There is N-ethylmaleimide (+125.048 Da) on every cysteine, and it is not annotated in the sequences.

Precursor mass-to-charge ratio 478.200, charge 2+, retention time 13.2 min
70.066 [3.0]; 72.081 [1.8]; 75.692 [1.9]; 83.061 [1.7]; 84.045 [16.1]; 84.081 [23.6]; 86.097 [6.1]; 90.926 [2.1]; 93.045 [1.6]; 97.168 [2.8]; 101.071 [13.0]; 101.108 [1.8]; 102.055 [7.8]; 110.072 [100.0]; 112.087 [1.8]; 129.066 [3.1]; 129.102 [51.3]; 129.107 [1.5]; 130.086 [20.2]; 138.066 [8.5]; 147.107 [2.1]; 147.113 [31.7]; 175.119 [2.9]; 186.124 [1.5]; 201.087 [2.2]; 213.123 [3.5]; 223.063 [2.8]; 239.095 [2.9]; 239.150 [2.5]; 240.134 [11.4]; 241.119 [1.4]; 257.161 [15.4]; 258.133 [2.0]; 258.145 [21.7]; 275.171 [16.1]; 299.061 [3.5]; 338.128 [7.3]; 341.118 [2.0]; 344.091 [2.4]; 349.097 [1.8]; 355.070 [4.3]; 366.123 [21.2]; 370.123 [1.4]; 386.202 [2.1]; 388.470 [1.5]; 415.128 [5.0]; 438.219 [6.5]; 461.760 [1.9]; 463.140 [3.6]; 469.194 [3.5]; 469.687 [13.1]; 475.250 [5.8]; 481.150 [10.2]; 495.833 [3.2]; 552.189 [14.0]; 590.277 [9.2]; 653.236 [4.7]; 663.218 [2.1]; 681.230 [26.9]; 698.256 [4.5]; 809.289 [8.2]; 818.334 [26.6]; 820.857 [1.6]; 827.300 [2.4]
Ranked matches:
- HCDAEQK | 99%
Chemical formula: C38H58N12O15S
Matched intensity: 83%
Bond coverage: 6 of 6
Organism: Drosophila melanogaster
Observed mass: 954.385 Da
Residues the ladder does not order: none
Ion assignments:
immonium E-18 84.05
immonium K-17 84.08
immonium Q 101.07
immonium K 101.11
immonium E 102.06
immonium H 110.07
y1-18 129.10
y1-17 130.09
y1 147.11
internal-AE 201.09
y2-18 257.16
y2-17 258.15
y2 275.17
a2 338.13
b5^2 341.12
internal-CD 344.09
b2 366.12
y3-18 386.20
internal-CDA 415.13
b3-18 463.14
prec-18^2 469.19
prec-17^2 469.69
y4 475.25
b3 481.15
b4 552.19
y5 590.28
a5 653.24
b5-18 663.22
b5 681.23
b6 809.29
y6 818.33

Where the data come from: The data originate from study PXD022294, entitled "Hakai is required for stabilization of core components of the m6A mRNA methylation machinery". The sample was obtained from Drosophila melanogaster. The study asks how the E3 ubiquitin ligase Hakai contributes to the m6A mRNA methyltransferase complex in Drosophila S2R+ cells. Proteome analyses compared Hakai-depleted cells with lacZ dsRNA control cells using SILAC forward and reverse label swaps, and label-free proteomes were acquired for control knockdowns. The sample: strain: S2R+; material: cells; genotype: control knockdown (lacZ dsRNA). The protease used was trypsin. For these measurements the instrument was Q Exactive Plus and fragmentation was done by HCD.